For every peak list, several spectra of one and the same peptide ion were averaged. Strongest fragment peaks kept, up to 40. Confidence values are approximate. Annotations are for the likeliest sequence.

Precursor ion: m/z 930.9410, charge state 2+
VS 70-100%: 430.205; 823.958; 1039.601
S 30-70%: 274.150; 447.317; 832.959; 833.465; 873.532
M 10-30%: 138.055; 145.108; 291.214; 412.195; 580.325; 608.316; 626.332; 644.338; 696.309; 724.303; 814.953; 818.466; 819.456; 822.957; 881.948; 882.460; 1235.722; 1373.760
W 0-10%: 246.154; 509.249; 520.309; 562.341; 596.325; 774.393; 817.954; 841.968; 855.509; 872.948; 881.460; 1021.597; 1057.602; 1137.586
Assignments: cleaved tag (145.108) | a1 (246.154) | b1 (274.150) | y1 (291.214) | b3-H3PO4 (430.205) | y2 (447.317) | y8-H3PO4(2+) (520.309) | y3 (562.341) | b5-H3PO4 (626.332) | a5 (696.309) | b5 (724.303) | y6-H2O (855.509) | y6 (873.532) | precursor-H3PO4(2+) (881.948) | precursor-H3PO4(2+) isotope (882.460) | y8-H3PO4 (1039.601) | y8 (1137.586) | y10-H3PO4 (1235.722)
Assignment: (+144.10)-ESS(+79.97)PVPS(+79.97)PTLDRK(+144.10)
P(correct): 0.90
Lower-ranked matches: (+144.10)-ES(+79.97)SPVPS(+79.97)PTLDRK(+144.10), 0.10
Too few site-determining ions to place the modification firmly.
PTMs: an iTRAQ 4-plex tag on the N-terminus, phosphorylation on S3, phosphorylation on S7 and an iTRAQ 4-plex tag on K13 | Calculated monoisotopic mass: 1859.8675 Da | Intensity explained: 57% | Taxon: Mus musculus

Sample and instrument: In terms of species, the sample is from Mus musculus. Fragmentation | HCD.